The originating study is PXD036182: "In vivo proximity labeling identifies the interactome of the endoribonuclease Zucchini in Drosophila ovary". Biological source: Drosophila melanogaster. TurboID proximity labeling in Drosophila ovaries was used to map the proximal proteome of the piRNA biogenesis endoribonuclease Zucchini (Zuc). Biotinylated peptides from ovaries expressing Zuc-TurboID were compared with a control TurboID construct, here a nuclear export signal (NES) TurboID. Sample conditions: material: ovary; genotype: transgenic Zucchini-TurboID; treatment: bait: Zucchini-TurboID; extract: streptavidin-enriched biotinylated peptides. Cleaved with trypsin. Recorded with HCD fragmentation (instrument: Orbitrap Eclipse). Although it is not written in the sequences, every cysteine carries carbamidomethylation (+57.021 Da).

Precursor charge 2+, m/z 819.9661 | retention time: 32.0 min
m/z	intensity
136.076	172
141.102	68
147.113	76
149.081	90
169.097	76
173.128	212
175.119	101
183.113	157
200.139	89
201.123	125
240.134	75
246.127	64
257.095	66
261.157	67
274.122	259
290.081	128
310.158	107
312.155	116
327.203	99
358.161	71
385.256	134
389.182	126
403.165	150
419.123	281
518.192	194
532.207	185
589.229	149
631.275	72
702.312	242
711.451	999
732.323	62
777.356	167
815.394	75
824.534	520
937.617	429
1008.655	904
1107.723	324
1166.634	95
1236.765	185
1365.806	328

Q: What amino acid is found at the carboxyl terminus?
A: Arginine, i.e. R.

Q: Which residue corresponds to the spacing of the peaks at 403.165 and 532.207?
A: The two peaks differ by 129.042; this matches glutamate (E), residue mass 129.043.

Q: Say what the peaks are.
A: {"y1": 175.119, "a2": 246.127, "b2": 274.122, "CE internal": 290.081, "PTK internal": 327.203, "EEV internal": 358.161, "y3": 385.256, "b3": 403.165, "CEE internal": 419.123, "CEEV internal": 518.192, "b4": 532.207, "b5": 631.275, "b6": 702.312, "y6": 711.451, "b7": 815.394, "y7": 824.534, "y8": 937.617, "y9": 1008.655, "y10": 1107.723, "y11": 1236.765, "y12": 1365.806}

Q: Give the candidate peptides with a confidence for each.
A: ICEEVAIIPTKPLR
Confidence: 0.99

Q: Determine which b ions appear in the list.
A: b2, b3, b4, b5, b6 and b7.

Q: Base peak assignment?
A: That peak, m/z 711.451, is y6: the last 6 residues (PTKPLR), charge 1+.

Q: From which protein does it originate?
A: Small ribosomal subunit protein eS17 (RpS17, P17704), residues 34 to 47.

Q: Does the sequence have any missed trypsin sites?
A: Zero missed sites.